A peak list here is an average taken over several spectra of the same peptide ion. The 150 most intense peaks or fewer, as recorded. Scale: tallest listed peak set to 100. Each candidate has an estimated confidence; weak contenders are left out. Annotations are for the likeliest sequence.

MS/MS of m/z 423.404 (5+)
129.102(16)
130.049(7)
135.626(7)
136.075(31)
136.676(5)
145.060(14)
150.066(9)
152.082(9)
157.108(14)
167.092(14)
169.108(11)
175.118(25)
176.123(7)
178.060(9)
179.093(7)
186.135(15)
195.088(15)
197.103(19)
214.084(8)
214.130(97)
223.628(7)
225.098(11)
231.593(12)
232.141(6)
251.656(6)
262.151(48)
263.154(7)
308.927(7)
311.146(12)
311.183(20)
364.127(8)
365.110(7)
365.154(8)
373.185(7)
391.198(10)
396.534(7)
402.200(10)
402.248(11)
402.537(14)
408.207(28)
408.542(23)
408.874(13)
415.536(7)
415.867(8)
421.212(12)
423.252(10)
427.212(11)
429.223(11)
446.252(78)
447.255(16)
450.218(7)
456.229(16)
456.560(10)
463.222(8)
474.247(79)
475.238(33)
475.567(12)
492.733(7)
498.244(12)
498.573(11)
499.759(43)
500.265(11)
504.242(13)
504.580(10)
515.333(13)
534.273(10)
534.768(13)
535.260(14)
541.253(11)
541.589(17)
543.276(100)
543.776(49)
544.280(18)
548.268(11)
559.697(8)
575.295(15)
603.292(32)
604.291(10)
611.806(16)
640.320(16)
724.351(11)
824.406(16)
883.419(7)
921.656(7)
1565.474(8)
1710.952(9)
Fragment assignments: y1 +R 175.118 | y2 +S 262.151 | y3 +E 391.198 | y9^2 499.759 | y10^2 +S 543.276 | y11^2 +H 611.806 | y11^3 408.207 | y12^2 +G 640.320 | y12^3 427.212 | y14^3 +GS 475.238 | y15^3 +S 504.242 | b2 +RG 214.130 | b3 +P 311.183 | b4 +Y 474.247 | b5 +E 603.292 | y1-H2O 157.108 | y3-H2O 373.185 | y6-NH3 724.351 | y10-H2O^2 534.273 | y10-NH3^2 534.768 | b2-NH3 197.103 | a2 186.135 | a4 446.252 | a5 575.295 | internal SG 145.060 | internal GH-CO 167.092 | internal GH 195.088 | internal HS 225.098 | Imm-Y 136.075 | y1 iso1 176.123 | y2 iso1 263.154 | y11^3 iso1 408.542 | y11^3 iso2 408.874 | a4 iso1 447.255 | y14^3 iso1 475.567 | y9^2 iso1 500.265 | y15^3 iso1 504.580 | y10^2 iso1 543.776 | y10^2 iso2 544.280 | b5 iso1 604.291
Proposed peptide: RGPYESGSGHSSGLGHRESR
Estimated confidence: 0.99
Mods: none
Formula: C85H133N33O31
Share of listed intensity explained: 70%
Bonds covered: 12 of 19
Protein match: Hornerin (HRNR, Q86YZ3)
Protein's organism: Homo sapiens
Residues whose order the peaks leave open: R1-G2, G7-S8, S12-R17

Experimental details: Organism of origin: Homo sapiens. Spectra were acquired by HCD fragmentation.